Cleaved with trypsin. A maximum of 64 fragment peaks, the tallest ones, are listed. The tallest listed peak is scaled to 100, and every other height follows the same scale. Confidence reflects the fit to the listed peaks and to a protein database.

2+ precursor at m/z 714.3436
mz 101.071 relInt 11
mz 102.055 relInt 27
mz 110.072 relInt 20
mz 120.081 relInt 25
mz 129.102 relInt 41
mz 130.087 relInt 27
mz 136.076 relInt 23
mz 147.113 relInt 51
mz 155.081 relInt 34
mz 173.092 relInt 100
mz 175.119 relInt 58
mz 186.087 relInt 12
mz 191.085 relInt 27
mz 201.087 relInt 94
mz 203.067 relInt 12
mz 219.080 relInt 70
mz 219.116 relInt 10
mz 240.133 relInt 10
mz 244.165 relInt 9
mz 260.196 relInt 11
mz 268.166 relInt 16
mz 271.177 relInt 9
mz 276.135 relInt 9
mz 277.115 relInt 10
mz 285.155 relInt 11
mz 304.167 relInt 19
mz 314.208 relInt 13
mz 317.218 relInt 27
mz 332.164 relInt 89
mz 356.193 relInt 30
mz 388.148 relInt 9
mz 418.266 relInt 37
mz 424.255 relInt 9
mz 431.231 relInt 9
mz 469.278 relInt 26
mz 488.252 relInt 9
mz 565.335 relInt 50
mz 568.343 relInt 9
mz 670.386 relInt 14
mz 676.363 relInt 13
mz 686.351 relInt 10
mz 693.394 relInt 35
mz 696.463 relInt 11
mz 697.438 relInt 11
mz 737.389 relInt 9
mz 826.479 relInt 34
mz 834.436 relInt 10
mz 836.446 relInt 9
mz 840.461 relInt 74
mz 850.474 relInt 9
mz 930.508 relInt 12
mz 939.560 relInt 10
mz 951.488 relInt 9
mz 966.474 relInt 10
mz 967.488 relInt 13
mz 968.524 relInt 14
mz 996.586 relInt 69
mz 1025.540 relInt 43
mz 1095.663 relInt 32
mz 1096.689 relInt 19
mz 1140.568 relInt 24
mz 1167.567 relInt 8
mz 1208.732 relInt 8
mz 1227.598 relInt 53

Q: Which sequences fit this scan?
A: AESDGQFQFTGIK
Posterior probability: 99%

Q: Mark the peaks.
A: 147.11 is y1+ | 260.20 is y2+ | 317.22 is y3+ | 418.27 is y4+ | 565.34 is y5+ | 693.39 is y6+ | 840.46 is y7+ | 968.52 is y8+ | 1025.54 is y9+ | 1140.57 is y10+ | 1227.60 is y11+ | 201.09 is b2+ | 129.10 is y1-H2O+ | 130.09 is y1-NH3+ | 676.36 is y6-NH3+ | 951.49 is y8-NH3+ | 173.09 is a2+ | 186.09 is GQ internal | 203.07 is SD internal | 276.14 is QF internal | 388.15 is SDGQ internal | 101.07 is imm Q | 102.06 is imm E | 120.08 is imm F

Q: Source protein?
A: ATP synthase F(0) complex subunit k, mitochondrial (Atp5mk, Q78IK2), residues 4 to 16.

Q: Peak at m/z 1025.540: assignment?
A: m/z: 1025.540 | Ion: y9+ | Description: the last 9 residues (GQFQFTGIK), charge 1+

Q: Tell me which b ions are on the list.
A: b2.

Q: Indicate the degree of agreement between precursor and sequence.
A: The expected m/z is 714.3437, making the error -0.1 ppm.